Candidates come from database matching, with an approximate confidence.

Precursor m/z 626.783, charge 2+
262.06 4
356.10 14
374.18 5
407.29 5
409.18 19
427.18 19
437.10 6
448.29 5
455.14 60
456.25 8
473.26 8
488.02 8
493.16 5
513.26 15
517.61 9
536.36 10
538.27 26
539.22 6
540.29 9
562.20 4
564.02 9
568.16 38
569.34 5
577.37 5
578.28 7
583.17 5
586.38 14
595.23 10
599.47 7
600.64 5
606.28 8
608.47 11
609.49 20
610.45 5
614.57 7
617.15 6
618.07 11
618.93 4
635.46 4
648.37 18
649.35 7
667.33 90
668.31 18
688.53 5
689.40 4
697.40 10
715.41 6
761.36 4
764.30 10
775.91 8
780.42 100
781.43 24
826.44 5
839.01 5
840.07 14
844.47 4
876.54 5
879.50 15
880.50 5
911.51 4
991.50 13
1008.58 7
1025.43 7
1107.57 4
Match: EDEVIEEFDK
Posterior probability: 99%
Competing matches: none
Chemical formula: C54H81N11O23; Explained intensity: 58%; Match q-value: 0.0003; Observed mass: 1251.551 Da
Fragment ions:
262.06 4 y2
356.10 14 b3-H2O
374.18 5 b3
407.29 5 ?
409.18 19 y3
427.18 19 ?
437.10 6 ?
448.29 5 ?
455.14 60 b4-H2O
456.25 8 b4-H2O+i
473.26 8 b4
488.02 8 ?
493.16 5 ?
513.26 15 ?
517.61 9 ?
536.36 10 ?
538.27 26 y4
539.22 6 y4+i
540.29 9 ?
562.20 4 ?
564.02 9 ?
568.16 38 ?
569.34 5 ?
577.37 5 ?
578.28 7 ?
583.17 5 ?
586.38 14 b5
595.23 10 ?
599.47 7 ?
600.64 5 ?
606.28 8 ?
608.47 11 ?
609.49 20 ?
610.45 5 ?
614.57 7 ?
617.15 6 ?
618.07 11 p-H2O^2
618.93 4 ?
635.46 4 ?
648.37 18 ?
649.35 7 ?
667.33 90 y5
668.31 18 y5+i
688.53 5 ?
689.40 4 ?
697.40 10 b6-H2O
715.41 6 b6
761.36 4 ?
764.30 10 ?
775.91 8 ?
780.42 100 y6
781.43 24 y6+i
826.44 5 b7-H2O
839.01 5 ?
840.07 14 ?
844.47 4 b7
876.54 5 ?
879.50 15 y7
880.50 5 y7+i
911.51 4 ?
991.50 13 b8
1008.58 7 y8
1025.43 7 ?
1107.57 4 ?

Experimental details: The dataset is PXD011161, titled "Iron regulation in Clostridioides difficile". Organism(s): Clostridioides difficile 050-P50-2011. Conditions of this sample: material: cells (cytoplasmic proteome); genotype: wild type; treatment: high iron; dose: 15 µM iron; time: exponential growth phase; medium: Clostridium difficile minimal medium (CDMM). Protein cleavage by trypsin. Precursors were fragmented using CID; instrument: LTQ Orbitrap Elite. Fragment m/z values are accurate only to about 0.5.